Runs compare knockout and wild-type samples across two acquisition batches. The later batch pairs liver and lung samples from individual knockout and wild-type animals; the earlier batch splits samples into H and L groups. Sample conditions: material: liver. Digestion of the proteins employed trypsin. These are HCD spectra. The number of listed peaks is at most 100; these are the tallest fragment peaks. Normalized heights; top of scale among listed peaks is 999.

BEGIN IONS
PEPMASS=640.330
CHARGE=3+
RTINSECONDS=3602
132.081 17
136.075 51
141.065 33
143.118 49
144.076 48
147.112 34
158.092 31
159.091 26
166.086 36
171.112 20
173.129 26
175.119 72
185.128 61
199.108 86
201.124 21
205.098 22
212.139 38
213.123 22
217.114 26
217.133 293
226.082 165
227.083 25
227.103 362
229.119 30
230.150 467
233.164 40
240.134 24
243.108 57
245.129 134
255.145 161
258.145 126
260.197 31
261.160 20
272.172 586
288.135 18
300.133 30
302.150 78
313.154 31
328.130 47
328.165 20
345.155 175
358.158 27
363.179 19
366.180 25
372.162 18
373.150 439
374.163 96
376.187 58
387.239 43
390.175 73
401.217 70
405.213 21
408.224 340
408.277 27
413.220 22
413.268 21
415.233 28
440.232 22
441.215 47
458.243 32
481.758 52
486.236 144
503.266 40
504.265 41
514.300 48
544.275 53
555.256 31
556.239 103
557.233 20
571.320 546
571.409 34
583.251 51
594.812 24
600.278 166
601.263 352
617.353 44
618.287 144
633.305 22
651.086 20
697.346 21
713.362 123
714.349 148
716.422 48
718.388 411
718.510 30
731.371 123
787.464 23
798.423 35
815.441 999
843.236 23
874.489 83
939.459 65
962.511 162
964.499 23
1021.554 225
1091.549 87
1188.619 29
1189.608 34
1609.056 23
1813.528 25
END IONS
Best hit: (cam)-QGFIDLPEFPFGLEPR
Estimated probability: 0.35
Measured neutral mass: 1917.968 Da
Peaks accounted for:
- y1, 175.119
- y2, 272.172
- y3, 401.217
- y4, 514.300
- y5, 571.320
- y6, 718.388
- y7, 815.441
- y7++, 408.224
- y8, 962.511
- y8++, 481.758
- y9, 1091.549
- y10, 1188.619
- y10++, 594.812
- b2, 243.108
- b3, 390.175
- b4, 503.266
- b5, 618.287
- b6, 731.371
- y2-NH3, 255.145
- y7-NH3, 798.423
- b2-NH3, 226.082
- b3-H2O, 372.162
- b3-NH3, 373.150
- b4-NH3, 486.236
- b5-H2O, 600.278
- b5-NH3, 601.263
- b6-H2O, 713.362
- b6-NH3, 714.349
- b8-H2O, 939.459
- a1, 158.092
- internal GL-CO, 143.118
- internal GL, 171.112
- internal PE-CO, 199.108
- internal ID-CO, 201.124
- internal GF, 205.098
- internal FP-CO, 217.133
- internal PE, 227.103
- internal ID, 229.119
- internal FI-CO, 233.164
- internal FP, 245.129
- internal FI, 261.160
- internal PFG, 302.150
- internal FID, 376.187
- internal PFGL, 415.233
- internal PFGLE, 544.275